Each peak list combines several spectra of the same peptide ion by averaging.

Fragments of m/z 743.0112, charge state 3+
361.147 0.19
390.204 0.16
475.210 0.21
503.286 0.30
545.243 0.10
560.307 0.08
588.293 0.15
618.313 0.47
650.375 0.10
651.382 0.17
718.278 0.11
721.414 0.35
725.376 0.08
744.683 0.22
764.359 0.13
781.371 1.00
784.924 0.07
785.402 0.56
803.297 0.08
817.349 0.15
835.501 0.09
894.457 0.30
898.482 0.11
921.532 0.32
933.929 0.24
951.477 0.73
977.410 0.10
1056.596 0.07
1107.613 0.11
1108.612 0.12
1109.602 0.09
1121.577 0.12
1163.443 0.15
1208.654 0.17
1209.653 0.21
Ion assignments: 390.204 y3 +TNR; 503.286 y4 +L; 618.313 y5 +D; 781.371 y6 +Y; 894.457 y7 +L; 951.477 y8 +G; 1121.577 y10 +GL; 933.929 y16^2+; 361.147 b4; 718.278 b7 +PME; 817.349 b8 +V; 1163.443 b11 +C(cam)EG; 764.359 y6-17
Call: GAMTPMEVC(cam)EGLGLYDLTNR
Chance of being right: 0.99
Next best: -
Modifications: carbamidomethylation on C9
Molecular formula: C93H151N25O32S3
Calculated mass: 2226.0119 Da
Explained intensity: 53%

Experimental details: Sample organism: Zea mays. Peptides were fragmented with CID.